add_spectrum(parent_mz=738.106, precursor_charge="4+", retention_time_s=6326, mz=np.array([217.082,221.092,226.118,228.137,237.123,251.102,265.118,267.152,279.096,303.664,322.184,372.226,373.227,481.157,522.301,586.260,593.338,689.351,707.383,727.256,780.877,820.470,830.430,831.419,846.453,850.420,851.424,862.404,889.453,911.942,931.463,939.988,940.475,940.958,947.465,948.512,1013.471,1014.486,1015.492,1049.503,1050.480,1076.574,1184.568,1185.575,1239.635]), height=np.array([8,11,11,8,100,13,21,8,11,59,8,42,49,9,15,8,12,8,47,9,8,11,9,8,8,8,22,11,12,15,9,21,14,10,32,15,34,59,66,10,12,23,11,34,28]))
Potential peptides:
* TYSDYDVNLTSLSNHYQQLNASIFR (90%)
Chemical formula: C130H193N35O44 | Backbone bonds with an ion: 11 of 24 | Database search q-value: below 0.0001 | Observed mass: 2948.395 Da | Order taken from the database: T1-Y2, S3-L9, S11-H15, S22-I23, F24-R25
What each peak is: 237.12 -> a2, 265.12 -> b2, 322.18 -> y2, 481.16 -> int(SDYD), 522.30 -> y4, 593.34 -> y5, 707.38 -> y6, 727.26 -> b6-18, 780.88 -> y13-17(2+), 820.47 -> y7, 889.45 -> y15(2+), 931.46 -> y16-17(2+), 939.99 -> y16(2+), 948.51 -> y8, 1076.57 -> y9, 1239.64 -> y10

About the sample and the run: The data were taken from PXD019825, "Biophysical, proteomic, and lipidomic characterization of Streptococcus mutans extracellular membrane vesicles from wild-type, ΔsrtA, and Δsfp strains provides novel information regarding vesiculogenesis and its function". The sample was sourced from Streptococcus mutans serotype C. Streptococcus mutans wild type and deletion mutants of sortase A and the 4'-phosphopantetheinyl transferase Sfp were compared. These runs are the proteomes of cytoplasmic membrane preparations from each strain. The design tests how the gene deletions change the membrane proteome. Conditions of this sample: material: cytoplasmic membrane; medium: Terleckyj defined medium; genotype: wild type. The proteins were cleaved with trypsin. Mass spectrometer: Q Exactive HF.